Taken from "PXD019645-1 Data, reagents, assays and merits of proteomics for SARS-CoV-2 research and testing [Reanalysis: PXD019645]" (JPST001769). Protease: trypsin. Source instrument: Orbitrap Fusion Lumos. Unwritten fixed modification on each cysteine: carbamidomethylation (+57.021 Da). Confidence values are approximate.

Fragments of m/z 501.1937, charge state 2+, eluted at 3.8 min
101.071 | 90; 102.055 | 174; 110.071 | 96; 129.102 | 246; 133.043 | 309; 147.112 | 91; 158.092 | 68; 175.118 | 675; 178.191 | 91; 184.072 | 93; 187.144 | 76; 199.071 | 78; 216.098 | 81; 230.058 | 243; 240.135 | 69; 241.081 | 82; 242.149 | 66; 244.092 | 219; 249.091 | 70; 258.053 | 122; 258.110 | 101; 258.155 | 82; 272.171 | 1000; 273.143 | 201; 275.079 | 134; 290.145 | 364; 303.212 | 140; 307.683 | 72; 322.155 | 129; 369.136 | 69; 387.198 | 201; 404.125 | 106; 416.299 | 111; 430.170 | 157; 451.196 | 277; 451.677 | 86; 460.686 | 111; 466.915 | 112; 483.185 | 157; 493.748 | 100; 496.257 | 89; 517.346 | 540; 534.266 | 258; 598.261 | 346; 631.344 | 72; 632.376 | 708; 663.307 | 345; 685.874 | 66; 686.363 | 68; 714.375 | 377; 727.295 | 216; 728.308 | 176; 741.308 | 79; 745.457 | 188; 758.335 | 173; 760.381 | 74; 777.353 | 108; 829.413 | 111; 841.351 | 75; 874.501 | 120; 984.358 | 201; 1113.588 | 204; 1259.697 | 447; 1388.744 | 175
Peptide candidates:
* CNEFEM[Oxidation]R | almost certain
Error: -1.4 ppm | Share of listed intensity explained: 30% | Bond coverage: 6 of 6 | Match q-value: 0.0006 | Order not shown by the fragments: none
Fragment assignments:
* 102.055 = imm. E
* 133.043 = a1
* 158.092 = y1-17
* 175.118 = y1
* 258.053 = b2-17
* 258.155 = y2-64
* 275.079 = b2
* 322.155 = y2
* 387.198 = y3-64
* 404.125 = b3
* 451.196 = y3
* 534.266 = y4-64
* 598.261 = y4
* 663.307 = y5-64
* 727.295 = y5
* 777.353 = y6-64
* 841.351 = y6
Likely interfering peptide: NEKEQELDTLKR/3 at m/z 501.60, with b2 244.092, y2 303.212, y3 416.299, y4 517.346, y6 745.457, y7 874.501, y10 1259.697